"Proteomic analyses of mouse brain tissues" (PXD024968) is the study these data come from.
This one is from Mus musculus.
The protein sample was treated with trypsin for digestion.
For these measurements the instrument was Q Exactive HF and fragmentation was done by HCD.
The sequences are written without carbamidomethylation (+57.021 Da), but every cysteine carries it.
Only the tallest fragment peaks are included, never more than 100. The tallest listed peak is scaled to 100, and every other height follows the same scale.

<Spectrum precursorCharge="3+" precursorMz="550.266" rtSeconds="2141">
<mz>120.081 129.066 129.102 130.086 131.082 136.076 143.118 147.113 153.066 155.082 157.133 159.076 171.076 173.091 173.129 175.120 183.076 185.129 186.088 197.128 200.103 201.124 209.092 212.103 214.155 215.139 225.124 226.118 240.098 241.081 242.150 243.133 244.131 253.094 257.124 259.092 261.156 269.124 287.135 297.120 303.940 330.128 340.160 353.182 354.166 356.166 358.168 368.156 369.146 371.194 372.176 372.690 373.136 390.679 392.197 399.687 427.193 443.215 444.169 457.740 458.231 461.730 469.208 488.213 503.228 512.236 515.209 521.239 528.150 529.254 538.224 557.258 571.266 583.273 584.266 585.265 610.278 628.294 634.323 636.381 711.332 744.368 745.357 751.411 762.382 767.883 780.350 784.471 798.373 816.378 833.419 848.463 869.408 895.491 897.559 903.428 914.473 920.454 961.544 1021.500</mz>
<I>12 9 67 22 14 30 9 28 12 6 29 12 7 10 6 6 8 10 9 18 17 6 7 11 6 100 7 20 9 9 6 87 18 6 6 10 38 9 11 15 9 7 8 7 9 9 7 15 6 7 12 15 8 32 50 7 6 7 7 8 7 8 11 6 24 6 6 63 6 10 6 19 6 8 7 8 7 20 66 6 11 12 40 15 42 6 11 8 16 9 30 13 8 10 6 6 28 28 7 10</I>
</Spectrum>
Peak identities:
mz,ion
129.066,int(AG)
129.102,y1-H2O
130.086,y1-NH3
131.082,y2 2+
147.113,y1
155.082,int(AT-H2O)
159.076,int(SA)
173.091,int(AT)
186.088,int(AGG)
200.103,int(AQ)
214.155,int(QI-CO)
215.139,a2
225.124,b2-H2O
241.081,int(EE-H2O)
242.150,int(QI)
243.133,b2
244.131,y2-NH3
257.124,int(AGGA)
259.092,int(EE)
261.156,y2
269.124,int(SAQ-H2O)
287.135,int(SAQ)
330.128,int(EEA)
353.182,int(QIE-H2O)
354.166,b3-H2O
371.194,int(QIE)
372.176,b3
372.690,y6-H2O 2+
392.197,y3
443.215,b4
503.228,y4-H2O
521.239,y4
557.258,b6
610.278,b7-H2O
628.294,b7
634.323,y5
711.332,b8-H2O
744.368,y6-H2O
745.357,y6-NH3
762.382,y6
816.378,b9
833.419,y7
869.408,b10-H2O
903.428,y8-NH3
920.454,y8
1021.500,y9
Putative peptide: LEEAGGATSAQIEMNK 99%
Modified residues: none; Molecular formula: C67H113N19O27S; Theoretical neutral mass: 1647.7774 Da; Share of listed intensity explained: 64%; Bonds covered: 13 of 15; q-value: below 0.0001; Neutral mass: 1647.776 Da; Order not shown by the fragments: L1-E2